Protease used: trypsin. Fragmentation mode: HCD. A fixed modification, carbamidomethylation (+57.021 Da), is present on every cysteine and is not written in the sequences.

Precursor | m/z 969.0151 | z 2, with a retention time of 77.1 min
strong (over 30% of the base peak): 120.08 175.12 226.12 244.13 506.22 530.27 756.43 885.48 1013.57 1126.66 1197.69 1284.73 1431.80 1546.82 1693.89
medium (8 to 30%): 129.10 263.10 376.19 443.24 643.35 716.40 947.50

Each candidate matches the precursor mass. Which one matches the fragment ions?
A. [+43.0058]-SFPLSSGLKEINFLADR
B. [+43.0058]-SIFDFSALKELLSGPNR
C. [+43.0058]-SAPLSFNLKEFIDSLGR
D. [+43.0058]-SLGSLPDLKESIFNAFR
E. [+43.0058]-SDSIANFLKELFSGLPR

Chosen: B ([+43.0058]-SIFDFSALKELLSGPNR). Matched b and y ions: 1 for A, 16 for B, 1 for C, 3 for D and 1 for E.

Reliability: 99%
Assignments:
y1 175.12
y4 443.24
y5 530.27
y6 643.35
y7 756.43
y8 885.48
y9 1013.57
y10 1126.66
y11 1197.69
y12 1284.73
y13 1431.80
y13^2 716.40
y14 1546.82
y15 1693.89
b2 244.13
b4 506.22
b2-H2O 226.12
FD internal 263.10
IFD internal 376.19
imm(F) 120.08